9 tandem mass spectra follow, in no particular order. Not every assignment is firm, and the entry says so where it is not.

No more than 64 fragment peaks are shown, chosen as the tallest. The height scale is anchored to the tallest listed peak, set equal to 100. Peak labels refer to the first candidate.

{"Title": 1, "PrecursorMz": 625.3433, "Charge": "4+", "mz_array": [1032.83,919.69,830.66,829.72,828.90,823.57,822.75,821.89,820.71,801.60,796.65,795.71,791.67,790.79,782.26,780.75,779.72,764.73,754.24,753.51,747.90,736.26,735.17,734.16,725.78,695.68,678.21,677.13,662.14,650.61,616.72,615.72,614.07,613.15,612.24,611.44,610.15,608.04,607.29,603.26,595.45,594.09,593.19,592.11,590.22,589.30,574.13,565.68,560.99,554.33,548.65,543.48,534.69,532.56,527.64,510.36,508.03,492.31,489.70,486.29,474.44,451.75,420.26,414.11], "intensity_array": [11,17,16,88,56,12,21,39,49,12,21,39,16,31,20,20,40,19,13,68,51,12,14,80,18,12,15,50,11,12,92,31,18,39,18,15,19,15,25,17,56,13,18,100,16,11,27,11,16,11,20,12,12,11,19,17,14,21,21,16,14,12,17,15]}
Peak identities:
- y8, 820.71
- y11(2+), 592.11
- y13(2+), 677.13
- y14(2+), 734.16
- y15(2+), 790.79
- y21(3+), 753.51
- b4, 486.29
- b17(3+), 616.72
Matches:
1) LKPM[Oxidation]TNFALNLGPQHPAAHGVLR (0.45)

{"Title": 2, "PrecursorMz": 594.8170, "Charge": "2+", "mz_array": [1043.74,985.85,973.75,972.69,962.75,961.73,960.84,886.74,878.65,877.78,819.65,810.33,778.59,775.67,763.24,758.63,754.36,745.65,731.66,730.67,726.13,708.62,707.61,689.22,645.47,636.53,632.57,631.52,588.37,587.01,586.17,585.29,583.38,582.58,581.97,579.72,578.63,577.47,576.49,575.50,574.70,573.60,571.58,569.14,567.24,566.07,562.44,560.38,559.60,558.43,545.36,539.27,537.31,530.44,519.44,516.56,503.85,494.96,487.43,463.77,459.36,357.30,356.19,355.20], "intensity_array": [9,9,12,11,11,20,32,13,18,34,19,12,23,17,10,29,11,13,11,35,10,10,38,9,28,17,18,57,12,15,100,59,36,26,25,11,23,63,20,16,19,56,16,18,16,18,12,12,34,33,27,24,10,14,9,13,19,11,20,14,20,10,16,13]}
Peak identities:
- y6, 631.52
- y7, 730.67
- y8, 877.78
- b4, 459.36
- b5, 558.43
- parent-H2O(2+), 586.17
- y6+i, 632.57
- y7+i, 731.66
- y8+i, 878.65
Matches:
1) DPVFVPATQSK (0.65)

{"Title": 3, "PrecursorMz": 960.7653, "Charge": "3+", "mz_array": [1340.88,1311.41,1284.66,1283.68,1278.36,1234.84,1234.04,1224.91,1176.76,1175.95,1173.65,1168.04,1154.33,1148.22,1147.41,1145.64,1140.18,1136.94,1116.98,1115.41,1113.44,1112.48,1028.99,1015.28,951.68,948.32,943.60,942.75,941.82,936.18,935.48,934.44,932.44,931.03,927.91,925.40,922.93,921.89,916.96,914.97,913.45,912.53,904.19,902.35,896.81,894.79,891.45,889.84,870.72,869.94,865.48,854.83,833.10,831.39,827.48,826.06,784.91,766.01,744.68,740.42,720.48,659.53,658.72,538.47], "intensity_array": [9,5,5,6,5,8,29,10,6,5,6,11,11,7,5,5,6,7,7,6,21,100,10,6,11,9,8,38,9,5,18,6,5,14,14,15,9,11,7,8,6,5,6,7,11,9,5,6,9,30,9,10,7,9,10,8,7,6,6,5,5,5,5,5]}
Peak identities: no ion series assigned
Matches: unidentified

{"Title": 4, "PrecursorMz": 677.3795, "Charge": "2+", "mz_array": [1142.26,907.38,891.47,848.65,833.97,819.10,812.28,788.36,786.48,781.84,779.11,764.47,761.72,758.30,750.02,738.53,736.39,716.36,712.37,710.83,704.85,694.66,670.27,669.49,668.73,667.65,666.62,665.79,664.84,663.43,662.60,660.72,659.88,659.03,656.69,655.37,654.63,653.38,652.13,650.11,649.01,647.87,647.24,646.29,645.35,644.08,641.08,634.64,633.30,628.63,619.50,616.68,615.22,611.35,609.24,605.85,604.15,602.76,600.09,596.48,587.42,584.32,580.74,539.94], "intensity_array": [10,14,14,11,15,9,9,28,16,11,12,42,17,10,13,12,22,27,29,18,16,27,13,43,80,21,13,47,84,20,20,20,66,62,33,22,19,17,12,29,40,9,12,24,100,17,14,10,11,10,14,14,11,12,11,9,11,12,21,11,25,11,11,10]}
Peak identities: no ion series assigned
Matches: unidentified

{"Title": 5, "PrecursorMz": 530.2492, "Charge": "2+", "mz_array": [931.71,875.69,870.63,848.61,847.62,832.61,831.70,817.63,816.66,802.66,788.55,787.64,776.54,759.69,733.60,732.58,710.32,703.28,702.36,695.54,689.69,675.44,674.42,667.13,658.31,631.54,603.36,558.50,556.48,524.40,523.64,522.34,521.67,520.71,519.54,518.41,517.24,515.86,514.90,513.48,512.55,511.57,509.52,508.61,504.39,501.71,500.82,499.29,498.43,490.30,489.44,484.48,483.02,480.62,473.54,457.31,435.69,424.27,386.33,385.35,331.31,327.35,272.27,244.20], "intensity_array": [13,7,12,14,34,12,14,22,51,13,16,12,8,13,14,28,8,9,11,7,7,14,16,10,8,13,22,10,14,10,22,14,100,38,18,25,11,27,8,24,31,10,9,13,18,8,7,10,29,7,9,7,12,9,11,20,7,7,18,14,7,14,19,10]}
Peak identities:
- y2, 272.27
- y3, 386.33
- y4, 457.31
- y5, 556.48
- y9, 870.63
- y9(2+), 435.69
- b5, 504.39
- b6, 603.36
- b7, 674.42
- b8, 788.55
- parent-H2O(2+), 521.67
Matches:
1) [Acetyl]-M[Oxidation]EGGAVANPR (0.30)

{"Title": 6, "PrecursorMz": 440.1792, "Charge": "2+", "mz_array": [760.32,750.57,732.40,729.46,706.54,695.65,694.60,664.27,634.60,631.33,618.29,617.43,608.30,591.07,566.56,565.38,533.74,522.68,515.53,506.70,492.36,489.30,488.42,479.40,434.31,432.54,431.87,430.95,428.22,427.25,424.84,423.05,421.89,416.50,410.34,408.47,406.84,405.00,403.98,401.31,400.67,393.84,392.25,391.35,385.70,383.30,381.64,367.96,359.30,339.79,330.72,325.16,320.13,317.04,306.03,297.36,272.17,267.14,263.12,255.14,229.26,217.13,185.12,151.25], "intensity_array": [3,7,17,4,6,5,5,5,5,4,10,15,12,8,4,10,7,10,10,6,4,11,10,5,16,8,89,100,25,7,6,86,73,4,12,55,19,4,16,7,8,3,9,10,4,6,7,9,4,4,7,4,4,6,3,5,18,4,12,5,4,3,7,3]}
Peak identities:
- y2, 272.17
- y3, 401.31
- y4, 488.42
- y5, 617.43
- y6, 732.40
- b2, 263.12
- b3, 392.25
- b5, 608.30
- y3-H2O, 383.30
- parent-H2O(2+), 430.95
Matches:
1) M[Oxidation]DESEPR (0.80)

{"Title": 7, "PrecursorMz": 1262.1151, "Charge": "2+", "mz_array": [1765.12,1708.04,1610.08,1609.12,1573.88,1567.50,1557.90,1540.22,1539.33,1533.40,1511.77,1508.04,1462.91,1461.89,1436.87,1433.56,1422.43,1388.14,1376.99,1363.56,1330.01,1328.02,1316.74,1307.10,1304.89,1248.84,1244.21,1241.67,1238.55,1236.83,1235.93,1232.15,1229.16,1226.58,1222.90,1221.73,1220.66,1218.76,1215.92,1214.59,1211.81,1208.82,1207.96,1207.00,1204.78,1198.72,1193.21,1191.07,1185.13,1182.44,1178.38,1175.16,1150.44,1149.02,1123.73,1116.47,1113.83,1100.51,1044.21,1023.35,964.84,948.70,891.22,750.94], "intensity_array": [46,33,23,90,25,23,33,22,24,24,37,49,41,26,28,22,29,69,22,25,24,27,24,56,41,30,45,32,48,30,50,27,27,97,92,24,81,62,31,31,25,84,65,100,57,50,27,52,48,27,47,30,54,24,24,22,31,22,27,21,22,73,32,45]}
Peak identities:
- y10, 948.70
- y12, 1149.02
- y14, 1307.10
- y16, 1508.04
- y17, 1609.12
- y18, 1708.04
- y19, 1765.12
- y27(2+), 1218.76
- b15, 1304.89
- b17, 1462.91
- y17+i, 1610.08
Matches:
1) SAGNVASGDGVTSNSASLSTDSGVAALK (0.75)

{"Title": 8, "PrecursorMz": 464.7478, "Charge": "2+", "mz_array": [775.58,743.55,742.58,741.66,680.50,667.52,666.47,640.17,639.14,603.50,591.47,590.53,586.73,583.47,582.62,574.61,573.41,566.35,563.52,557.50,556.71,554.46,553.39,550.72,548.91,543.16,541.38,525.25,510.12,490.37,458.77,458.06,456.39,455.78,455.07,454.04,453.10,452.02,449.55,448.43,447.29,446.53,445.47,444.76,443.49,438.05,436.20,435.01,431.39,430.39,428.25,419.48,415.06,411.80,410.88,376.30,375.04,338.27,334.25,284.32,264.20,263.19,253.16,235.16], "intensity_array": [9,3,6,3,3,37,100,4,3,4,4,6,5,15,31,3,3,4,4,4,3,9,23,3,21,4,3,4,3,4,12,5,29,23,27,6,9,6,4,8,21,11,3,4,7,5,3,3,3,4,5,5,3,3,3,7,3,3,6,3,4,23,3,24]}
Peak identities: no ion series assigned
Matches: unidentified

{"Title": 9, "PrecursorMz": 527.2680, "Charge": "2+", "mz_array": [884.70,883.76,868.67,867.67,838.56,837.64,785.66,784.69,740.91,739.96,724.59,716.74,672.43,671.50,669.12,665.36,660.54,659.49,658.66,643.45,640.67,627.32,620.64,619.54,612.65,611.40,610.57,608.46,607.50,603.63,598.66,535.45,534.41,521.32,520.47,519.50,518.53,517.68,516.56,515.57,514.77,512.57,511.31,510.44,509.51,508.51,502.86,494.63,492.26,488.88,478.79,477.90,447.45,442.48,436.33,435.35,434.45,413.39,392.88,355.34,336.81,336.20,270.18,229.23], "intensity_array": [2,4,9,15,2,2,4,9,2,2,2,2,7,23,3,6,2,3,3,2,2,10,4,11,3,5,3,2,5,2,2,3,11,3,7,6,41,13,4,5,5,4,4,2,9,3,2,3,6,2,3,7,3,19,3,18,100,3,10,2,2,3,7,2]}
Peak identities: no ion series assigned
Matches: not identified

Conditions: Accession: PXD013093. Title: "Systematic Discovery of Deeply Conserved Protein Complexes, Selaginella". Origin (species): Selaginella moellendorffii. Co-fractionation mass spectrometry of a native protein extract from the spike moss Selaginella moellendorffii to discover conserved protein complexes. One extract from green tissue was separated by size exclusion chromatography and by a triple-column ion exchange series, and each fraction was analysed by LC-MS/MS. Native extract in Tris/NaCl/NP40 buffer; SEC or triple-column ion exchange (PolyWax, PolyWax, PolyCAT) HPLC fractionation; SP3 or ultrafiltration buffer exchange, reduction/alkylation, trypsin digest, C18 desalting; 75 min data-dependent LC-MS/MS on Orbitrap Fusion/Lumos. Cleaved with trypsin. Data acquired on Orbitrap Fusion Lumos. Expect fragment mass errors of up to 0.5 m/z.